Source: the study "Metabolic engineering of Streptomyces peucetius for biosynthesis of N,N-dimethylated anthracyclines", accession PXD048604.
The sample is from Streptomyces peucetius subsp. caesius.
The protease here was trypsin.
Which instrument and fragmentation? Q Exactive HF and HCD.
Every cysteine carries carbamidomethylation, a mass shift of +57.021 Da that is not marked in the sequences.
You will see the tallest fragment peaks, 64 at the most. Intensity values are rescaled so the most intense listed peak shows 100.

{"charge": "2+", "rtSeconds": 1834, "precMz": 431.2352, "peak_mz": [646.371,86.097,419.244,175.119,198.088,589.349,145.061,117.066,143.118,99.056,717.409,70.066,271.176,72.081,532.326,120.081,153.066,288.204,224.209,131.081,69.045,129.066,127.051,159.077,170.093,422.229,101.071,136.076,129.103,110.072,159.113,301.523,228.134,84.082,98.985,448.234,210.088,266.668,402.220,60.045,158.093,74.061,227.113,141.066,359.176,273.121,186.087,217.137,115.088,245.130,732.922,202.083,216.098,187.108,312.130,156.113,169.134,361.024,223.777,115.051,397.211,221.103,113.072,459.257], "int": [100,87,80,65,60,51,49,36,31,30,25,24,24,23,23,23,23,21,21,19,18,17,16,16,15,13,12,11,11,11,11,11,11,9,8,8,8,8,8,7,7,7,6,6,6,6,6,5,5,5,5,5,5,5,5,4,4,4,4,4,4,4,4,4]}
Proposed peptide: GSAGGIMIR
Estimated confidence: confident, 99%
Modifications: none | Chemical formula: C35H64N12O11S | Explained intensity: 69% | Backbone bonds with an ion: 7 of 8 | Protein's organism: Streptomyces peucetius | Order not fixed by the main ion series: G1-S2
Annotation: 175.12 is y1 | 288.20 is y2 | 419.24 is y3 | 532.33 is y4 | 266.67 is y4^2 | 589.35 is y5 | 646.37 is y6 | 717.41 is y7 | 145.06 is b2 | 216.10 is b3 | 273.12 is b4 | 158.09 is y1-17 | 271.18 is y2-17 | 402.22 is y3-17 | 127.05 is b2-18 | 198.09 is b3-18 | 312.13 is b5-18 | 117.07 is a2 | 422.23 is precursor-18^2 | 101.07 is int. AG-28 | 115.05 is int. GG | 129.07 is int. AG | 131.08 is int. SA-28 | 141.07 is int. SA-18 | 159.08 is int. SA | 186.09 is int. AGG | 217.14 is int. IM-28 | 228.13 is int. GGI | 245.13 is int. IM | 359.18 is int. GGIM | 60.05 is imm. S | 86.10 is imm. L/I